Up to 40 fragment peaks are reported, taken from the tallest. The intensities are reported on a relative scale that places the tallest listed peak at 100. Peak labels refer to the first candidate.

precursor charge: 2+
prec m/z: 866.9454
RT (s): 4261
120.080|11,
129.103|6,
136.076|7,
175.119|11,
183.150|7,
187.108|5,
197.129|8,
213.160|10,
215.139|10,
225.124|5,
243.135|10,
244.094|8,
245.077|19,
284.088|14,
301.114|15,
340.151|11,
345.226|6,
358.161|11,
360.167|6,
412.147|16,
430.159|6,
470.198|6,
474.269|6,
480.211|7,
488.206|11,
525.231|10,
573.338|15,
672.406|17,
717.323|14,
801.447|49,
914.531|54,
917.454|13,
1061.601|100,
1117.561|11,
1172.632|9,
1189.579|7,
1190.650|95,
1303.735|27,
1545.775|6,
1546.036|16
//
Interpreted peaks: y1 (175.119); y3 (345.226); y4 (474.269); y5 (573.338); y6 (672.406); y7 (801.447); y8 (914.531); y9 (1061.601); y10 (1190.650); y11 (1303.735); b4 (430.159); y10-H2O (1172.632); b3-H2O (284.088); b4-H2O (412.147); b5-H2O (525.231); int LE-CO (215.139); int LE-H2O (225.124); int LE (243.135); int DQ (244.094); int GDQ (301.114); imm. F (120.080)
Hits:
1. EGDQLEFIEVVEVAR 99%
Mods: none | Molecular formula: C76H121N19O27 | Matched intensity: 73% | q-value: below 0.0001 | From protein: Translation initiation factor IF-2 (infB, A0AAE6IRQ9) | Position in protein: 865-879 | Observed mass: 1731.876 Da | Order not fixed by the main ion series: E1-Q4, V13-A14

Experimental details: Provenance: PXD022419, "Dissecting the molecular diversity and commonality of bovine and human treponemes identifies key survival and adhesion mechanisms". The sample: organism: Treponema phagedenis; material: cell pellet. enzyme=trypsin. Instrument used: Q Exactive.